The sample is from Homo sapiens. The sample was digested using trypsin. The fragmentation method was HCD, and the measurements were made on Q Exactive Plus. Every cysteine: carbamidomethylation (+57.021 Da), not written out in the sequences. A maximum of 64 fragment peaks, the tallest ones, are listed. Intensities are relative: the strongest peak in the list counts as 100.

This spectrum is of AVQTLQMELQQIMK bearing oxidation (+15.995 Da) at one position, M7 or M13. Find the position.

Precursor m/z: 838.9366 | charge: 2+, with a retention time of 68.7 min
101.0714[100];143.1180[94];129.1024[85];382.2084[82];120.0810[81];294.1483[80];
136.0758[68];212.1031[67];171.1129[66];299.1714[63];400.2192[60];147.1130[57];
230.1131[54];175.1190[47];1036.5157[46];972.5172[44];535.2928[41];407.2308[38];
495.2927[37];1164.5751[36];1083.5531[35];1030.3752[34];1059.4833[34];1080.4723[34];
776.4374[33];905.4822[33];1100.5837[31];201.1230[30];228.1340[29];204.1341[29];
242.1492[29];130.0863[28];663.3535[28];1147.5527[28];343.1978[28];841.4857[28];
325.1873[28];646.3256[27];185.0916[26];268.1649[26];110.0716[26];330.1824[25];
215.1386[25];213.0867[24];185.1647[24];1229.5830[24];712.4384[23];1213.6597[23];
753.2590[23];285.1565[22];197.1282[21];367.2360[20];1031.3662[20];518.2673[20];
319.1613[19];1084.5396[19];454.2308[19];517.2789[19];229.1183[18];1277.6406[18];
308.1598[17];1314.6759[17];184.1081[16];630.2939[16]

y2 at 294.1483, y3 at 407.2308 and y4 at 535.2928: consistent with M13, not with M7. Result: site M13, AVQTLQMELQQIM[+15.9949]K.

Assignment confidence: 99%
Labelled peaks: Q immonium 101.0714 | y1-H2O 129.1024 | y1-NH3 130.0863 | a2 143.1180 | y1 147.1130 | b2 171.1129 | y2 294.1483 | b3 299.1714 | int(QTL-H2O) 325.1873 | int(QTL) 343.1978 | b4-H2O 382.2084 | b4 400.2192 | y3 407.2308 | b5-H2O 495.2927 | y4-H2O 517.2789 | y4-NH3 518.2673 | y4 535.2928 | y5-NH3 646.3256 | y5 663.3535 | y6-CH4SO 712.4384 | y6 776.4374 | y7 905.4822 | y8-CH4SO 972.5172 | y8 1036.5157 | y9-CH4SO 1100.5837 | y9-NH3 1147.5527 | y9 1164.5751 | y10-CH4SO 1213.6597